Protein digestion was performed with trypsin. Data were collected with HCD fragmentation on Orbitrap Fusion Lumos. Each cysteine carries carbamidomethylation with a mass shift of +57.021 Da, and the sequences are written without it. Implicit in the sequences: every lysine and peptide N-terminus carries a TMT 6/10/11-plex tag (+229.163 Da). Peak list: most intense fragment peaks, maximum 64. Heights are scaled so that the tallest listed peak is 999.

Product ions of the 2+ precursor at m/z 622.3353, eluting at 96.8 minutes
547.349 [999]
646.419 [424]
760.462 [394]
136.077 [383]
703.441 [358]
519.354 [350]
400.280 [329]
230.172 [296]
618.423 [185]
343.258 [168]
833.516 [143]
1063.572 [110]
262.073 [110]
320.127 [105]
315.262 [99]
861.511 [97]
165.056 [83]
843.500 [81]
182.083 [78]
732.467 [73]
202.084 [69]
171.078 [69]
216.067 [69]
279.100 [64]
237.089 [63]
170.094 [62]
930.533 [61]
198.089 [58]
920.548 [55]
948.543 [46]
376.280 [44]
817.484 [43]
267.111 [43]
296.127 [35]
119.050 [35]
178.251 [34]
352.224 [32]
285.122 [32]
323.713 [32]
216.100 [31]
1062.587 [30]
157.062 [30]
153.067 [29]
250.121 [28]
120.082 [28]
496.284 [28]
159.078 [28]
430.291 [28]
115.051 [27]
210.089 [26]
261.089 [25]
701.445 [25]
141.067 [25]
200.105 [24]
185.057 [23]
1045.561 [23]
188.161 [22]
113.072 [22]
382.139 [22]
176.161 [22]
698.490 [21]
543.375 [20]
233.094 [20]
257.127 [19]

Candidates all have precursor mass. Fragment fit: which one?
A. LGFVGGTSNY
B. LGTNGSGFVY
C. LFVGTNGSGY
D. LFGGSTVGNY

A, peptide LGFVGGTSNY. Matched b and y ions: 11 for A, 4 for B, 5 for C and 6 for D.

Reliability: near certain, 99%
Fragment assignments: 182.083 is y1; 296.127 is y2; 343.258 is b1; 400.280 is b2; 547.349 is b3; 646.419 is b4; 703.441 is b5; 760.462 is b6; 861.511 is b7; 948.543 is b8; 1062.587 is b9; 279.100 is y2-NH3; 843.500 is b7-H2O; 930.533 is b8-H2O; 1045.561 is b9-NH3; 315.262 is a1; 519.354 is a3; 618.423 is a4; 732.467 is a6; 833.516 is a7; 920.548 is a8; 115.051 is int GG; 141.067 is int GT-H2O; 159.078 is int GT; 198.089 is int GGT-H2O; 202.084 is int SN; 216.100 is int GGT; 120.082 is imm. F; 136.077 is imm. Y; 230.172 is whole tag